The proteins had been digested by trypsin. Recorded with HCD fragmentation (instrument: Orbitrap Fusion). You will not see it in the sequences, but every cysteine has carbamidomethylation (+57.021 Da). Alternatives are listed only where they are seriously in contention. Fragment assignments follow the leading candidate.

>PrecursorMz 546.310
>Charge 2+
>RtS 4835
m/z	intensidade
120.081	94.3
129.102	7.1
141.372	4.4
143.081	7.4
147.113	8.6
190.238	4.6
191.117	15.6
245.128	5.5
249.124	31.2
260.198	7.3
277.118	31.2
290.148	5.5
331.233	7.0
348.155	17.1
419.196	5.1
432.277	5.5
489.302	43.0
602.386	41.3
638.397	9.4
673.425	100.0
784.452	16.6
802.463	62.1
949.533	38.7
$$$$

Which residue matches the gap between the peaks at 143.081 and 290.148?
Observed difference: 147.067. Matching residue: phenylalanine (F). Residue mass: 147.068.

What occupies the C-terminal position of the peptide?
K = lysine.

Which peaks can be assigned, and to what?
147.11 y1 | 260.20 y2 | 331.23 y3 | 432.28 y4 | 489.30 y5 | 602.39 y6 | 673.43 y7 | 802.46 y8 | 949.53 y9 | 143.08 b2 | 290.15 b3 | 419.20 b4 | 129.10 y1-18 | 784.45 y8-18 | 249.12 FE-28 internal | 277.12 FE internal | 348.16 AFE internal | 120.08 Imm-F

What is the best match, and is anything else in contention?
AAFEALGTALK, probability 99%

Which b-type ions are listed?
b2, b3 and b4.